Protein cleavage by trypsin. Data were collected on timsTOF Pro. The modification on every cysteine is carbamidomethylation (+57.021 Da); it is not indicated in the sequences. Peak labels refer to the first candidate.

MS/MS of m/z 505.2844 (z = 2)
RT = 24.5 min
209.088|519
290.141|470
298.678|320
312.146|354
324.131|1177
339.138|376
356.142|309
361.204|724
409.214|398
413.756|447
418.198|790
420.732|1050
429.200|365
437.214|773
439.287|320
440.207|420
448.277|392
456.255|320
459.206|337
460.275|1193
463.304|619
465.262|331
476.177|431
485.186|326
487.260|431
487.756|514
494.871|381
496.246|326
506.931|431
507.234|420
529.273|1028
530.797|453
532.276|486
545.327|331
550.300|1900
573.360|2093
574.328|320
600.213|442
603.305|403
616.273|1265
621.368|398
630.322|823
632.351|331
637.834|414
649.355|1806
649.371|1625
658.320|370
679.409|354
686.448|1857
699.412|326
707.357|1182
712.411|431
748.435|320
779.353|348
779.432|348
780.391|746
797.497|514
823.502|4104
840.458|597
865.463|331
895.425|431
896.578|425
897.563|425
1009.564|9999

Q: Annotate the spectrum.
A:
361.204 → y3 +VDK
460.275 → y4 +V
573.360 → y5 +I
686.448 → y6 +L
823.502 → y7 +H
324.131 → b3 +DAH
437.214 → b4 +L
550.300 → b5 +I
649.371 → b6 +V
748.435 → b7 +V
621.368 → a6
1009.564 → precursor
463.304 → internal-HLIV

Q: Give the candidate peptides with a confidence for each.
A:
* DAHLIVVDK - firm, 99%

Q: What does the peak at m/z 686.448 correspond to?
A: The peak at m/z 686.448 comes from y6, that is, the last 6 residues (LIVVDK), charge 1+.

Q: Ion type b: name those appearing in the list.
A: b3, b4, b5, b6 and b7.

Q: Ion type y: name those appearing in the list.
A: y3, y4, y5, y6 and y7.

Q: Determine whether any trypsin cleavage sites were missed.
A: It has none.